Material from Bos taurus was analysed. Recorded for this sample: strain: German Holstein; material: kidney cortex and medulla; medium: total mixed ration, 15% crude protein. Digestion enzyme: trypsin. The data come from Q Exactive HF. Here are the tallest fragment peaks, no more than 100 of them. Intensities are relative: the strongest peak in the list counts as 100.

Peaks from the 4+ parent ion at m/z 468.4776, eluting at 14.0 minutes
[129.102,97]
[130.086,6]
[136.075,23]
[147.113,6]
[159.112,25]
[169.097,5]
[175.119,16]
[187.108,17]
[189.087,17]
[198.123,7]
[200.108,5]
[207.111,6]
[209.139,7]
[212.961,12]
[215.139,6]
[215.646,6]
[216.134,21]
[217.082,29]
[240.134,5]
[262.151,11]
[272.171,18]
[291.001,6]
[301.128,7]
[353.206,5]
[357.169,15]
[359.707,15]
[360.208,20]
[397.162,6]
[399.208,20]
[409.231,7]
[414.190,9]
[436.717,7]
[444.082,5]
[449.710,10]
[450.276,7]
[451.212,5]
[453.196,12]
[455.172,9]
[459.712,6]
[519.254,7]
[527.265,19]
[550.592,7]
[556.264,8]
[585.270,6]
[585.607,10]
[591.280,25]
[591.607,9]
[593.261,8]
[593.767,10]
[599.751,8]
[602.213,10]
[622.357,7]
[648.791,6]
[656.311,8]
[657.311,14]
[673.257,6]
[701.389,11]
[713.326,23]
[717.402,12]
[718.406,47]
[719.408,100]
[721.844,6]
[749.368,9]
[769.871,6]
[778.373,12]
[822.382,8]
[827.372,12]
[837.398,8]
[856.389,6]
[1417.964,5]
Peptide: VSELEKDTAANGEQHSR
Reliability: very strong
Modifications: none; Cleavages seen: 14 of 16; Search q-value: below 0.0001; Protein match: Rab11 family-interacting protein 3 (RAB11FIP3, A0A3Q1LHY8); Taxon: Bos taurus; Order not fixed by the main ion series: D7-A9
Ions assigned: 159.112 = a2 | 169.097 = b2-H2O | 175.119 = y1 | 187.108 = b2 | 200.108 = y3 2+ | 262.151 = y2 | 357.169 = y6 2+ | 399.208 = y3 | 414.190 = y7 2+ | 449.710 = y8 2+ | 519.254 = y14 3+ | 527.265 = y4 | 591.280 = y16 3+ | 593.261 = y11 2+ | 593.767 = y11 2+ M+1 | 648.791 = y12-NH3 2+ | 656.311 = y5 | 657.311 = y12 2+ | 713.326 = y6 | 721.844 = y13 2+ | 769.871 = y14-NH3 2+ | 778.373 = y14 2+ | 827.372 = y7